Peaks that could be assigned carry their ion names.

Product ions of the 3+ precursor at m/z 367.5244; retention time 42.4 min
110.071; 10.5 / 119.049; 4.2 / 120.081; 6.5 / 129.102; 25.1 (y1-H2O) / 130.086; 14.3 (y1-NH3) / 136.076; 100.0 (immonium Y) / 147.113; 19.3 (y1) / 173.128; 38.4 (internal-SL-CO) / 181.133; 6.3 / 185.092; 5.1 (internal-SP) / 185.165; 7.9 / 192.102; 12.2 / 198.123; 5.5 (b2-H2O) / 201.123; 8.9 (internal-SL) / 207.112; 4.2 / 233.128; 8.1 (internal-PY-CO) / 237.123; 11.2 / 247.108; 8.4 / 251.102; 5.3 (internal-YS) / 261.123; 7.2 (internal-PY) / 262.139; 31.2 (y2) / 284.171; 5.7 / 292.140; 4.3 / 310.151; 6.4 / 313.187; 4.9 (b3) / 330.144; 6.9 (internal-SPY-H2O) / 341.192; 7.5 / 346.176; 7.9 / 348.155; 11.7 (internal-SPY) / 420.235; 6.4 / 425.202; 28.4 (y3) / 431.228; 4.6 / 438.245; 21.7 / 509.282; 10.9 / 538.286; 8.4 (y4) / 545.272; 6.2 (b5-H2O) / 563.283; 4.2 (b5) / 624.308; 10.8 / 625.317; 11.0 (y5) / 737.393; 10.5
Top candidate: KSPYSLYDK
Match probability: 0.99
Close rivals: nothing close
PTMs: none
Formula: C51H77N11O16
Theoretical neutral mass: 1099.5550 Da
Explained intensity: 68%
Cleavages seen: 6 of 8
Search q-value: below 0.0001
Protein match: argininosuccinate synthase (CHLRE_09g416050v5, A8J506)
Neutral mass: 1099.551 Da
Order taken from the database: K1-P3
Likely also present: YTVLDAPGHK, 3+, precursor 367.53. Ions: y2 284.171, y3 341.192, y4 438.245, y5 509.282, y6 624.308, y7 737.393

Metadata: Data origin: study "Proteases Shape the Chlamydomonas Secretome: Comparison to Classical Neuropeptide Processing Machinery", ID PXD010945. The sample was prepared from Chlamydomonas reinhardtii. Sample conditions: material: soluble secretome of mating gametes; extract: SDS-PAGE gel slice, tryptic digest. The protease used was trypsin. Data were collected on Orbitrap Fusion.